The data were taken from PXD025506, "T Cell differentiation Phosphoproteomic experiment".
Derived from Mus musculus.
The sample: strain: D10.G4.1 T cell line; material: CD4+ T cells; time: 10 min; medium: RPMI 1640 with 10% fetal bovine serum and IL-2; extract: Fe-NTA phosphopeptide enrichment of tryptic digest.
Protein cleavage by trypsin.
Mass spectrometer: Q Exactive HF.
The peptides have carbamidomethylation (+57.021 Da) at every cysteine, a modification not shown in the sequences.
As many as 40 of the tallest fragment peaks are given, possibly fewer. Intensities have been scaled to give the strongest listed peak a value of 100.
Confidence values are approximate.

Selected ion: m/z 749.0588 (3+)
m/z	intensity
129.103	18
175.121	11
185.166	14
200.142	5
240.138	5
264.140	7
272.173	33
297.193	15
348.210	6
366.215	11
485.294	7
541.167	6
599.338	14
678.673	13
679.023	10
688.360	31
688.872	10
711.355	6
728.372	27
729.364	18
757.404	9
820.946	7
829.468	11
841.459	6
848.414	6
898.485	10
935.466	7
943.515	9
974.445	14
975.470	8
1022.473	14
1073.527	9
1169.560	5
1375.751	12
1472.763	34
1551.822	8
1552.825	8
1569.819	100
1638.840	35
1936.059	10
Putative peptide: VIPAKS(+79.97)PPPPTHNTQLGAPSR, 90%
Chemical formula: C96H158N29O31P
Share of listed intensity explained: 55%
Source protein: Myocyte-specific enhancer factor 2D (Mef2d, Q63943)
Precursor neutral mass: 2244.155 Da
Marked peaks: y1 at 175.121, y8 at 829.468, y13²⁺ at 688.360, y14 at 1472.763, y15 at 1569.819, y20²⁺ at 1073.527, y14-NH3²⁺ at 728.372, y15-H2O at 1551.822, y16-H3PO4 at 1638.840, b18-NH3²⁺ at 935.466, b19-H3PO4²⁺ at 943.515, a2 at 185.166, internal-AK at 200.142, internal-PAK at 297.193, y15-H2O+i at 1552.825